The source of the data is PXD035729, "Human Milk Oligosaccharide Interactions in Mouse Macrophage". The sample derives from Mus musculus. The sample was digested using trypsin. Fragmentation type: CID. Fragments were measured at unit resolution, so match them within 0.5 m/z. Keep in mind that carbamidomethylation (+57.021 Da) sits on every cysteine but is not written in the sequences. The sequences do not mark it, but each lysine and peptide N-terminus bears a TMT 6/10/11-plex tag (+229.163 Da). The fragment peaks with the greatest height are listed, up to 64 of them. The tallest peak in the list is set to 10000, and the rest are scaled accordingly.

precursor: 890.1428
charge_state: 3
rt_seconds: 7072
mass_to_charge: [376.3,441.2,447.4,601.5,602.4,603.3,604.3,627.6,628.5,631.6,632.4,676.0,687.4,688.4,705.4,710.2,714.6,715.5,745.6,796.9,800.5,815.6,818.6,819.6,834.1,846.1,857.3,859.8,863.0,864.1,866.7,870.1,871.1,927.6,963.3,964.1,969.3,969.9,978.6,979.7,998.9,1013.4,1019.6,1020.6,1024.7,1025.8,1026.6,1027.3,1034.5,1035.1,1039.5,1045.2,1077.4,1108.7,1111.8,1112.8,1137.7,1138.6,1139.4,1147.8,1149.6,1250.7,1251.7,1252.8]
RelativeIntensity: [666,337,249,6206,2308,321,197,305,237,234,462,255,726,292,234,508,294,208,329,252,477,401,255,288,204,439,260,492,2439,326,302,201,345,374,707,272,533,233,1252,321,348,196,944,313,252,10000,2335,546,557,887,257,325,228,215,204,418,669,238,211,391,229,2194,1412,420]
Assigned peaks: 376.3: y1 | 601.5: y3 | 714.6: y4 | 815.6: y5 | 978.6: y6 | 1137.7: b8 | 1250.7: b9 | 927.6: b14 2+ | 1025.8: b16-H2O 2+ | 602.4: y3 13C | 979.7: y6 13C | 1138.6: b8 13C | 1251.7: b9 13C
Best candidate: TTEDGQYIIPDEVYTIPQK
Confidence: 0.99
PTMs: only the fixed ones; Molecular formula: C115[13C]8H192N24[15N]2O39; Precursor mass error: +0.6 ppm; Explained intensity: 54%; Bonds covered: 7 of 18; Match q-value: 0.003; Protein's organism: Mus musculus; Neutral mass: 2667.407 Da; Order taken from the database: T1-I8, P10-V13, P17-Q18